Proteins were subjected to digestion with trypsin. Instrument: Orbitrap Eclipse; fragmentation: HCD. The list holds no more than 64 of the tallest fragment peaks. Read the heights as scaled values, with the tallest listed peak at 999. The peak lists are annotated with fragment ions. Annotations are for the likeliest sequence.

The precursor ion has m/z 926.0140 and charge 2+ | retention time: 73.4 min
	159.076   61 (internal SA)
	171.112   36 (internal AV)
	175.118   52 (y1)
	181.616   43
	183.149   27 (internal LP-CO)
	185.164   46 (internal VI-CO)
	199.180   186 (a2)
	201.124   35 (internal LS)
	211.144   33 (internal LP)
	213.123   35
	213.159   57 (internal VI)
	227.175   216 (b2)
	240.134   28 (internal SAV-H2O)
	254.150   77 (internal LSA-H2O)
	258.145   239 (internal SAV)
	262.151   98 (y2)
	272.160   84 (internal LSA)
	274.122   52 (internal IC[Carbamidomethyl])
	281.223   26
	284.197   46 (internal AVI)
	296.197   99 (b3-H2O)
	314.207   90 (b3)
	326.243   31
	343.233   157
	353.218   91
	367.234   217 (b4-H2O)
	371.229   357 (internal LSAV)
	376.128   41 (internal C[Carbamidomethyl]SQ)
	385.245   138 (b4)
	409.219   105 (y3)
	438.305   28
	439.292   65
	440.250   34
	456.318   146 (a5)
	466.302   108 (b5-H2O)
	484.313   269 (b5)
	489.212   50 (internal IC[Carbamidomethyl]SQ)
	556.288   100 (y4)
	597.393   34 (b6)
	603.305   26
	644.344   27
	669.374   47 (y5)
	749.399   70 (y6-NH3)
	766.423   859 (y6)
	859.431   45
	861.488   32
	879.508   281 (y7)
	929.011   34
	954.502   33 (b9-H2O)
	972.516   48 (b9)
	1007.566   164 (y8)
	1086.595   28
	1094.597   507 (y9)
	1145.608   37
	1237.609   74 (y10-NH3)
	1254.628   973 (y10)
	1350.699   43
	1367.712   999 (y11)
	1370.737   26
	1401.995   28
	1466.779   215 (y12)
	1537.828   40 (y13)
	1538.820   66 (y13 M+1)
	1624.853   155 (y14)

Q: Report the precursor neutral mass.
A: Mass (neutral) 1850.013 Da, computed as (m/z − 1.00728) × 2.

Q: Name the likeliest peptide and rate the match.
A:
#1 ILSAVIC[Carbamidomethyl]SQLPLFFSR [almost certain]

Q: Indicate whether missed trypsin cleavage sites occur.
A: No missed sites.

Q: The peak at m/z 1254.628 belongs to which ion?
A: Peak at m/z 1254.628, assigned y10: the last 10 residues (CSQLPLFFSR), charge 1+.